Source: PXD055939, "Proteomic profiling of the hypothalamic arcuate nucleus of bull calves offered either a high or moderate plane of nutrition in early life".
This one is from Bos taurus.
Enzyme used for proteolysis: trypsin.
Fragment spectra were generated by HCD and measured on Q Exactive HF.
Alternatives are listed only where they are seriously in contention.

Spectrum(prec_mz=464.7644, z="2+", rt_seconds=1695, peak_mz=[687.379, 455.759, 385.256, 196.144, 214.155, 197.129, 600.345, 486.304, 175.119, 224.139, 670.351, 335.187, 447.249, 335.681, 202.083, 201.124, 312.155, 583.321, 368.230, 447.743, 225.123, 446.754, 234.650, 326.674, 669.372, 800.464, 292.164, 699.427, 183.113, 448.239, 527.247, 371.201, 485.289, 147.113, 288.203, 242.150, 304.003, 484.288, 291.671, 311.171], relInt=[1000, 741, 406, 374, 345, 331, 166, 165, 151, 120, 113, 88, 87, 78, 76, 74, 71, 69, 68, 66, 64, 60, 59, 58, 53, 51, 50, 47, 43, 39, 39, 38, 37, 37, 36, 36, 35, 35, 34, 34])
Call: QISNTPLR [near certain]
Formula: C39H69N13O13; Explained intensity: 77%; Bond coverage: 7 of 7; From protein: Paralemmin-1 (PALM, F1N3Q4); Residues: 151-158; Measured neutral mass: 927.514 Da
Matched peaks: [(175.119, "y1"), (183.113, "IS-18 internal"), (201.124, "IS internal"), (202.083, "SN internal"), (214.155, "a2"), (224.139, "b2-18"), (225.123, "b2-17"), (234.650, "y4-18^2"), (242.150, "b2"), (288.203, "y2"), (291.671, "y5-18^2"), (292.164, "y5-17^2"), (311.171, "b3-18"), (312.155, "b3-17"), (335.187, "y6-18^2"), (335.681, "y6-17^2"), (368.230, "y3-17"), (385.256, "y3"), (455.759, "prec-18^2"), (486.304, "y4"), (527.247, "b5-17"), (583.321, "y5-17"), (600.345, "y5"), (669.372, "y6-18"), (670.351, "y6-17"), (687.379, "y6"), (800.464, "y7")]